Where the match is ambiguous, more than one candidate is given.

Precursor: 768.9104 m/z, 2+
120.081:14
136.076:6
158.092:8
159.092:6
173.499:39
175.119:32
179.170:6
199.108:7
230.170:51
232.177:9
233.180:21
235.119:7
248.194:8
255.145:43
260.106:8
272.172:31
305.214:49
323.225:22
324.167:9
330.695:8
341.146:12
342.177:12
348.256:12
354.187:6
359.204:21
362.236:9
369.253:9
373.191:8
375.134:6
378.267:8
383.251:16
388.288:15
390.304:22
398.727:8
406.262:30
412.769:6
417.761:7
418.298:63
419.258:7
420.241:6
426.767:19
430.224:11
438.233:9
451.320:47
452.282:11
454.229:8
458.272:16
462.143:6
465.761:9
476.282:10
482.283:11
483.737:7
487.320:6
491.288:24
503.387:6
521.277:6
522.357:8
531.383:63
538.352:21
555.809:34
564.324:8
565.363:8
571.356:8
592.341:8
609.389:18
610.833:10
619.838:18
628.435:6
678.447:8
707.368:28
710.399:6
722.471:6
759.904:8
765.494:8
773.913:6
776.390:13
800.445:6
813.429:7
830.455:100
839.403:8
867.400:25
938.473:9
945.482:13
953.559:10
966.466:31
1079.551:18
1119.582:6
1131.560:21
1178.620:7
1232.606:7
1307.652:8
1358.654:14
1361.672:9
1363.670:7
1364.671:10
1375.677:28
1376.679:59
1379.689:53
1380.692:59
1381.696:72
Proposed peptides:
* [TMTpro]-TWDC[Carbamidomethyl]VLVSPR - 99%
Intensity explained: 32% | Backbone bonds with an ion: 9 of 9 | Taxon: Rattus norvegicus | Neutral mass: 1535.806 Da | Residues the ladder does not order: none
Assignments: 158.092 y1-NH3, 159.092 W immonium, 175.119 y1, 255.145 y2-NH3, 272.172 y2, 305.214 intact tag, 342.177 y3-NH3, 359.204 y3, 373.191 int C[Carbamidomethyl]VL, 375.134 int DC[Carbamidomethyl]V, 378.267 a1, 406.262 b1, 458.272 y4, 462.143 int WDC[Carbamidomethyl], 571.356 y5, 592.341 b2, 707.368 b3, 759.904 parent-H2O^2, 813.429 y7-NH3, 830.455 y7, 839.403 a4, 867.400 b4, 938.473 a5, 945.482 y8, 966.466 b5, 1079.551 b6, 1131.560 y9, 1178.620 b7

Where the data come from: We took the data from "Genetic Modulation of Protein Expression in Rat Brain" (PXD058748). The sample comes from Rattus norvegicus. Recorded for this sample: material: whole brain. The proteins were cleaved with trypsin. Run on Orbitrap Fusion, fragmented with HCD.